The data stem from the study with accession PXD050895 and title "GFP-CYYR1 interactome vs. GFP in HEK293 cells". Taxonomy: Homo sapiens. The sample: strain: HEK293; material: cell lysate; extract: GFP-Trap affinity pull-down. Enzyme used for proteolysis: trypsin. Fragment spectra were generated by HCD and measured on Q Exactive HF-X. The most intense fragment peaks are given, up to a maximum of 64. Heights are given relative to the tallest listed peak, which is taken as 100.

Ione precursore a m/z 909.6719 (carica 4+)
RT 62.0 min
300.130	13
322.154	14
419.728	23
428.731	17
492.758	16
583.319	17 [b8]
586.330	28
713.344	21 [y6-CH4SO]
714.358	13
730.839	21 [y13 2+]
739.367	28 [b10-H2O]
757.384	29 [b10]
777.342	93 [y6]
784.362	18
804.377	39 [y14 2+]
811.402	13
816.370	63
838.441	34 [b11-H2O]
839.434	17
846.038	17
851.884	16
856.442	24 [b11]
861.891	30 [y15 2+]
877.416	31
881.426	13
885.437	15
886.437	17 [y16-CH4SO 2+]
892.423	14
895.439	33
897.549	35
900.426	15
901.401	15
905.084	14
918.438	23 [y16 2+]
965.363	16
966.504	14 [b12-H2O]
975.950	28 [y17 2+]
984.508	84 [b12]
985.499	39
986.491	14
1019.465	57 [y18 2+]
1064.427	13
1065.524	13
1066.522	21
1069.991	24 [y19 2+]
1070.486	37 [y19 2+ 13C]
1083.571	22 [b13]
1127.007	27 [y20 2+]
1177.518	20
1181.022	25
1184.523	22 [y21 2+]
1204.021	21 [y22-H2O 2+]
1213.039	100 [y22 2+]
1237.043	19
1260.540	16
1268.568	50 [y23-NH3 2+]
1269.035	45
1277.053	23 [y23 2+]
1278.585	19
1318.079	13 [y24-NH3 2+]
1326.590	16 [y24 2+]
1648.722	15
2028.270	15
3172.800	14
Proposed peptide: IGVGGGAASSVQVQGDNTSDLDFGAVQRGDPEM[Oxidation]EQK (probable)
Modifications: oxidation on M33
Calculated mass: 3634.6805 Da
Error: -6.1 ppm
Explained intensity: 55%
Bonds covered: 16 of 35
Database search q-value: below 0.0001
Neutral mass: 3634.658 Da